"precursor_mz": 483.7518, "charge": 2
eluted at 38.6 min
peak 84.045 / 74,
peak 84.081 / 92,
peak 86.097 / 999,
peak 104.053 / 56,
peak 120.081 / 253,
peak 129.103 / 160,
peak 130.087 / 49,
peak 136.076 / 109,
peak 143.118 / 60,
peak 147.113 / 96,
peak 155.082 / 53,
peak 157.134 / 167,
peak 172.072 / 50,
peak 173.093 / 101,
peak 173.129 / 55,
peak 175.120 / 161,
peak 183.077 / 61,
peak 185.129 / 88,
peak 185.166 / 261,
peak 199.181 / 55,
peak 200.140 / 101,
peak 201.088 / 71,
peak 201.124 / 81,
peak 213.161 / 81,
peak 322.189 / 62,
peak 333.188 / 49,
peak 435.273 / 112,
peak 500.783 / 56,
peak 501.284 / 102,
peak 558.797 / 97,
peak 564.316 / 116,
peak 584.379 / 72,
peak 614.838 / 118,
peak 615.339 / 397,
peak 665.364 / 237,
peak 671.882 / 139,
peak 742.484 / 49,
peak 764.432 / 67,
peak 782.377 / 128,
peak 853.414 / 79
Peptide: LAMEEFVK
Confidence: high, 90%
Mods: none
Formula: C44H71N9O13S
Error: -0.2 ppm
Share of listed intensity explained: 43%
Bond coverage: 3 of 7
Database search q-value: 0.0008
Measured neutral mass: 965.489 Da
Stretches of unproven order: M3-V7
Peak labels:
84.045 imm(E-H2O)
84.081 imm(K-NH3)
86.097 imm(L/I)
104.053 imm(M)
120.081 imm(F)
129.103 y1-H2O
130.087 y1-NH3
147.113 y1
157.134 a2
185.129 b2
782.377 y6
853.414 y7
Another precursor seems to contribute: EAVTELFR/2 at m/z 482.76, with y1 175.120, b2 201.088, y2 322.189, y3 435.273, y4 564.316, y5 665.364, y6 764.432

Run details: The peptides come from proteins digested with trypsin. Instrument: Orbitrap Fusion Lumos (fragmentation by HCD).